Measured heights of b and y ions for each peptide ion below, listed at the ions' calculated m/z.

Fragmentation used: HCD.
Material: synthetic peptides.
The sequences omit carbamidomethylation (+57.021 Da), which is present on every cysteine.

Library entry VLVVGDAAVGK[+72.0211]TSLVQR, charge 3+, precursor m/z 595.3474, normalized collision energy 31
(213.160) 1.000 [b2]; (175.119) 0.788 [y1]; (703.410) 0.552 [y6];
(960.547) 0.472 [y8]; (602.362) 0.447 [y5]; (303.178) 0.320 [y2];
(312.228) 0.237 [b3]; (541.316) 0.150 [b11++]; (402.246) 0.146 [y3];
(1059.616) 0.132 [y9]; (805.462) 0.128 [b16++]; (881.509) 0.122 [b10];
(903.526) 0.091 [y7]; (515.330) 0.082 [y4]; (824.488) 0.056 [b9];
(1130.653) 0.017 [y10]; (468.318) 0.011 [b5]

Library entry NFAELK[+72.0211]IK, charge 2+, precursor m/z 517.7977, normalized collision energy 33
(773.477) 1.000 [y6]; (702.440) 0.485 [y5]; (573.397) 0.333 [y4];
(460.313) 0.278 [y3]; (262.119) 0.255 [b2]; (260.197) 0.143 [y2];
(333.156) 0.125 [b3]; (147.113) 0.124 [y1]; (920.545) 0.053 [y7];
(462.198) 0.014 [b4]; (460.776) 0.012 [y7++]; (575.282) 0.008 [b5];
(888.483) 0.007 [b7]

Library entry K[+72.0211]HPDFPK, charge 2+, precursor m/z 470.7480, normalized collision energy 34
(338.182) 1.000 [b2]; (603.314) 0.521 [y5]; (244.166) 0.499 [y2];
(391.234) 0.217 [y3]; (697.330) 0.198 [b5]; (147.113) 0.153 [y1];
(550.262) 0.131 [b4]; (370.690) 0.050 [y6++]; (740.373) 0.049 [y6];
(506.261) 0.046 [y4]; (435.235) 0.014 [b3]

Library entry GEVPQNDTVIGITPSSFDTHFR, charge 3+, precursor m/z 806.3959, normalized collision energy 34
(1093.506) 1.000 [y9]; (560.294) 0.333 [y4]; (187.071) 0.331 [b2];
(175.119) 0.294 [y1]; (1364.659) 0.280 [y12]; (996.453) 0.276 [y8];
(547.257) 0.226 [y9++]; (1194.554) 0.220 [y10]; (1066.524) 0.197 [y19++];
(909.421) 0.192 [y7]; (822.389) 0.151 [y6]; (1477.743) 0.134 [y13];
(675.321) 0.090 [y5]; (286.140) 0.085 [b3]; (597.781) 0.081 [y10++];
(322.187) 0.055 [y2]; (1307.638) 0.048 [y11]; (841.369) 0.047 [b8];
(498.730) 0.041 [y8++]; (1110.543) 0.037 [b11]; (459.246) 0.031 [y3];
(383.193) 0.029 [b4]

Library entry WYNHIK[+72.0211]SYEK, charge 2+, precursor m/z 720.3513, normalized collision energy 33
(726.367) 1.000 [y5]; (1090.553) 0.897 [y8]; (839.451) 0.766 [y6];
(147.113) 0.735 [y1]; (976.510) 0.605 [y7]; (526.251) 0.495 [y4];
(545.780) 0.441 [y8++]; (714.336) 0.398 [b5]; (276.155) 0.392 [y2];
(488.759) 0.373 [y7++]; (627.312) 0.333 [y9++]; (350.150) 0.321 [b2];
(601.252) 0.315 [b4]; (1253.616) 0.311 [y9]; (914.452) 0.262 [b6];
(439.219) 0.242 [y3]; (1001.484) 0.233 [b7]; (464.193) 0.147 [b3];
(1293.590) 0.131 [b9]; (501.246) 0.089 [b7++]; (1164.547) 0.086 [b8];
(457.730) 0.049 [b6++]

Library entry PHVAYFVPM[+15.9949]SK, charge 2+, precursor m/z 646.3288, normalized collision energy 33
(235.119) 1.000 [b2]; (568.288) 0.970 [b5]; (478.233) 0.749 [y4];
(147.113) 0.703 [y1]; (958.470) 0.206 [y8]; (334.187) 0.173 [b3];
(715.356) 0.132 [b6]; (1057.539) 0.125 [y9]; (887.433) 0.105 [y7];
(577.301) 0.102 [y5]; (405.224) 0.098 [b4]; (597.802) 0.095 [y10++];
(234.145) 0.073 [y2]; (724.370) 0.055 [y6]; (814.425) 0.043 [b7];
(381.180) 0.038 [y3]; (1145.545) 0.034 [b10]

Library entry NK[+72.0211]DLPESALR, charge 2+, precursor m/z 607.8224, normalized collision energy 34
(672.367) 1.000 [y6]; (900.479) 0.655 [y8]; (315.166) 0.392 [b2];
(785.452) 0.389 [y7]; (430.193) 0.304 [b3]; (175.119) 0.215 [y1];
(288.203) 0.156 [y2]; (446.272) 0.146 [y4]; (543.277) 0.069 [b4];
(575.315) 0.069 [y5]; (336.687) 0.033 [y6++]; (359.240) 0.027 [y3]

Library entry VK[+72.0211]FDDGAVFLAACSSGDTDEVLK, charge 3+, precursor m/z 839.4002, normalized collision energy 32
(904.441) 1.000 [b8]; (1050.495) 0.863 [y10]; (147.113) 0.475 [y1];
(526.258) 0.431 [b9++]; (805.373) 0.386 [b7]; (1051.510) 0.297 [b9];
(876.431) 0.249 [y8]; (963.463) 0.230 [y9]; (260.197) 0.227 [y2];
(734.336) 0.225 [b6]; (452.724) 0.196 [b8++]; (582.800) 0.193 [b10++];
(704.383) 0.189 [y6]; (488.308) 0.182 [y4]; (300.192) 0.159 [b2];
(819.409) 0.136 [y7]; (447.260) 0.128 [b3]; (605.766) 0.110 [y11++];
(302.171) 0.102 [y5++]; (977.957) 0.086 [y19++]; (618.319) 0.075 [b11++];
(603.335) 0.058 [y5]; (653.838) 0.054 [b12++]; (1235.631) 0.049 [b11];
(677.314) 0.047 [b5]; (676.804) 0.044 [y13++]; (359.265) 0.031 [y3]

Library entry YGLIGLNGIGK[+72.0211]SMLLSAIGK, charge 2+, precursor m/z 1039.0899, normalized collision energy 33
(334.176) 1.000 [b3]; (1176.666) 0.928 [y11]; (475.287) 0.722 [y5];
(221.092) 0.678 [b2]; (204.134) 0.661 [y2]; (919.528) 0.427 [y9];
(1460.814) 0.419 [y14]; (588.372) 0.402 [y6]; (1346.771) 0.376 [y13];
(317.218) 0.352 [y3]; (1630.920) 0.313 [y16]; (504.282) 0.309 [b5];
(388.255) 0.289 [y4]; (701.456) 0.197 [y7]; (1119.644) 0.190 [y10];
(832.496) 0.167 [y8]; (147.113) 0.149 [y1]; (1289.750) 0.141 [y12];
(447.260) 0.115 [b4]; (788.430) 0.086 [b8]; (1158.652) 0.086 [b11];
(731.409) 0.081 [b7]; (901.514) 0.073 [b9]; (1573.898) 0.070 [y15];
(617.366) 0.036 [b6]

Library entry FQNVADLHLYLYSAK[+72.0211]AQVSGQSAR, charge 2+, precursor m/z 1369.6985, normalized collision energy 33
(1700.860) 1.000 [y15]; (1424.713) 0.966 [y13]; (925.453) 0.796 [b8];
(1261.650) 0.796 [y12]; (1537.797) 0.750 [y14]; (1813.944) 0.571 [y16];
(903.464) 0.522 [y9]; (390.177) 0.492 [b3]; (1201.600) 0.411 [b10];
(276.134) 0.326 [b2]; (1174.617) 0.320 [y11]; (832.427) 0.312 [y8];
(1951.003) 0.297 [y17]; (605.300) 0.283 [y6]; (1038.537) 0.269 [b9];
(1103.580) 0.245 [y10]; (489.246) 0.231 [b4]; (675.310) 0.221 [b6];
(704.369) 0.195 [y7]; (175.119) 0.188 [y1]; (788.394) 0.172 [b7];
(461.247) 0.129 [y4]